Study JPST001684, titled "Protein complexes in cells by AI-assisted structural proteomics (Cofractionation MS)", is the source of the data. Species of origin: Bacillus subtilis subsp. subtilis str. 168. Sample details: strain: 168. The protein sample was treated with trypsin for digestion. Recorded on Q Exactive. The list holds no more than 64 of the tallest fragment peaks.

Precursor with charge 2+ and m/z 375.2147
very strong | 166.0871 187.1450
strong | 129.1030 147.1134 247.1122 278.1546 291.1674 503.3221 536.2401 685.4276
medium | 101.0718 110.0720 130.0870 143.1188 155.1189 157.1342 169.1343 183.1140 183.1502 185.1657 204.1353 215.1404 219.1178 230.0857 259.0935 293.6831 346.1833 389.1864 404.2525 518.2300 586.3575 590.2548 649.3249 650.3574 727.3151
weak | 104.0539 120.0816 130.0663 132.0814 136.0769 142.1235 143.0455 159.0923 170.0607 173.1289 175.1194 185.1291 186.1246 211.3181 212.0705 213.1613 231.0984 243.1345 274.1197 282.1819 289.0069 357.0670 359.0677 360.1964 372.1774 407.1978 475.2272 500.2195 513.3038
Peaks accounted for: 147.1134 [y1 +K]; 204.1353 [y2 +G]; 291.1674 [y3 +S]; 404.2525 [y4 +I]; 503.3221 [y5 +V]; 650.3574 [y6 +M[Oxidation]]; 247.1122 [b2 +VM[Oxidation]]; 346.1833 [b3 +V]; 129.1030 [y1-H2O]; 130.0870 [y1-NH3]; 186.1246 [y2-H2O]; 586.3575 [y6-CH4SO]; 183.1140 [b2-CH4SO]; 282.1819 [b3-CH4SO]; 219.1178 [a2]; 360.1964 [int. M[Oxidation]VI]; 104.0539 [immonium M]
Putative IDs: {"VM[Oxidation]VISGK": "99%"}
Mods: oxidation on M2
Molecular formula: C32H60N8O10S
Monoisotopic mass: 748.4153 Da
Intensity explained: 38%
Taxon: Bacillus subtilis
Neutral mass: 748.415 Da
Order not fixed by the main ion series: none